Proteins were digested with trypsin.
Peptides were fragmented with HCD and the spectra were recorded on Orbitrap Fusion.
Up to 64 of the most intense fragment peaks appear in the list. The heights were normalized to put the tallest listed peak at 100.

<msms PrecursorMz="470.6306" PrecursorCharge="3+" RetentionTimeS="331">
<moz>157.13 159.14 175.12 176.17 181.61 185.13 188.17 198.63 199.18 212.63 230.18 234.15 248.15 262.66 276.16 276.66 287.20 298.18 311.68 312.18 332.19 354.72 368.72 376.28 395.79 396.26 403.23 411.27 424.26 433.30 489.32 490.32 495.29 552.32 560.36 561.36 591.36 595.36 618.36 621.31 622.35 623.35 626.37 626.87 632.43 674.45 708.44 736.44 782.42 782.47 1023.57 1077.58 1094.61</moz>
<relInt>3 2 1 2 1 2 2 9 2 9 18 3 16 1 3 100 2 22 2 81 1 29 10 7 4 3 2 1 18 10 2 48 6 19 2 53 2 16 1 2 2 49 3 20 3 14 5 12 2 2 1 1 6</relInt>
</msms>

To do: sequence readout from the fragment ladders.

The precursor ion (m/z 470.6306, charge 3+) has a neutral mass of 1408.870 Da.

y series, read from the C-terminus, starting from water plus a proton (19.018):
y1 376.28: +357.26 = K(+229.16)
y2 433.30: +57.02 = G
y3 490.32: +57.02 = G
y4 561.36: +71.04 = A
y5 674.45: +113.09 = L/I
Step from the last y ion to MH+: 735.43 = a gap that this step does not resolve

Here is the b series, read from the N-terminus and starting from a proton (1.007):
b1 287.20: +286.19 = G with the terminal +229.16
b2 424.26: +137.06 = H
b3 495.29: +71.03 = A
b4 552.32: +57.03 = G
b5 623.35: +71.03 = A
b6 736.44: +113.09 = L/I

[+229.1629]-GHAGAIIAGGK[+229.1629] matches; calculated mass 1408.856 Da. Telling L from I takes more than these masses.

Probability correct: 99%
Fragment assignments: 212.63: b2++; 248.15: b3++; 276.66: b4++; 287.20: b1; 312.18: b5++; 368.72: b6++; 376.28: y1; 396.26: a2; 424.26: b2; 433.30: y2; 490.32: y3; 495.29: b3; 552.32: b4; 561.36: y4; 595.36: a5; 623.35: b5; 674.45: y5; 708.44: a6; 736.44: b6